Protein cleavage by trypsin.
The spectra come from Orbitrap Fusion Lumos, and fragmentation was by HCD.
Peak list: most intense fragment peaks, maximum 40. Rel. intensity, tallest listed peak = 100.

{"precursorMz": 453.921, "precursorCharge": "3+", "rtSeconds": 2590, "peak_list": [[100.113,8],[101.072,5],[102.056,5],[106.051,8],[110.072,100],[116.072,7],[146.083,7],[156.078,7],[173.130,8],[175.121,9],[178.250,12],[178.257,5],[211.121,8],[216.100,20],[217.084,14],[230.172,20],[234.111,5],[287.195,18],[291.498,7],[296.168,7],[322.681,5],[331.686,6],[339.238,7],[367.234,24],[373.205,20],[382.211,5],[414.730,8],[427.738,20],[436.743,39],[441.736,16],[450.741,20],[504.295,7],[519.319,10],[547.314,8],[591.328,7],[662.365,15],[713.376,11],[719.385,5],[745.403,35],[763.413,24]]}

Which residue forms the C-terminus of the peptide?
Serine [S].

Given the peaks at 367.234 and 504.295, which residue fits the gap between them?
The interval measures 137.061 and matches histidine (H), residue mass 137.059.

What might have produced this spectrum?
[+229.1629]-HHSATHLLQS
Assignment confidence: very high, 99%

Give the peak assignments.
101.072 imm(Q), 106.051 y1, 110.072 imm(H), 216.100 y2-H2O, 217.084 y2-NH3, 230.172 tag ion, 234.111 y2, 296.168 b3++, 322.681 b4-H2O++, 331.686 b4++, 339.238 a1, 367.234 b1, 373.205 b5-H2O++, 382.211 b5++, 441.736 b6-H2O++, 450.741 b6++, 504.295 b2, 591.328 b3, 662.365 b4, 745.403 b5-H2O, 763.413 b5

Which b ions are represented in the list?
b1, b2, b3, b4, b5 and b6.

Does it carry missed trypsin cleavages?
Count: 0.